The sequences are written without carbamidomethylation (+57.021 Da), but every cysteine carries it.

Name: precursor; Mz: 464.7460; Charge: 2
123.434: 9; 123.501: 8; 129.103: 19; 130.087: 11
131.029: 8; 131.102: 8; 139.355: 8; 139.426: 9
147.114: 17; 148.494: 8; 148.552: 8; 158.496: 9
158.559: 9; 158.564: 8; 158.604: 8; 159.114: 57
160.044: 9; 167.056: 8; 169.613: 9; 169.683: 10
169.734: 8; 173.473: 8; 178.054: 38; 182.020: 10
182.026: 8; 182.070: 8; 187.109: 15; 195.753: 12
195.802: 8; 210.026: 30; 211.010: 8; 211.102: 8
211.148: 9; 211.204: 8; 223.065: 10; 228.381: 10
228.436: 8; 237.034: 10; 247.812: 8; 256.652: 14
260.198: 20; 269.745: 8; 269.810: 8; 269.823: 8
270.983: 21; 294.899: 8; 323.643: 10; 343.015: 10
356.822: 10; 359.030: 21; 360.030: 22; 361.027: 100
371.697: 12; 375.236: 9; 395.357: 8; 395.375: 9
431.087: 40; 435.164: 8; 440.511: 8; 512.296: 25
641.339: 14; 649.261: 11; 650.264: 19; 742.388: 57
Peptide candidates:
  SVTEHLSR - 95%
Elemental formula: C38H65N13O14
Calculated monoisotopic mass: 927.4774 Da
Error: +0.1 ppm
Matched intensity: 22%
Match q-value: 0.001
Residues whose order the peaks leave open: S1-V2, L6-R8
Fragment ions:
159.114,a2
742.388,y6
512.296,y4
187.109,b2
641.339,y5
256.652,y4++
371.697,y6++
375.236,y3

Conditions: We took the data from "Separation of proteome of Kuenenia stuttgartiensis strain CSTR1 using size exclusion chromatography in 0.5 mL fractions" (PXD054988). Sampled organism(s): Candidatus Kuenenia stuttgartensis. The sample: run type: fraction series; strain: CSTR1; material: cell extract; extract: size exclusion fraction F18 (0.5 mL); fraction: F18. The digesting enzyme was trypsin. Mass spectrometer Orbitrap Fusion, fragmentation HCD.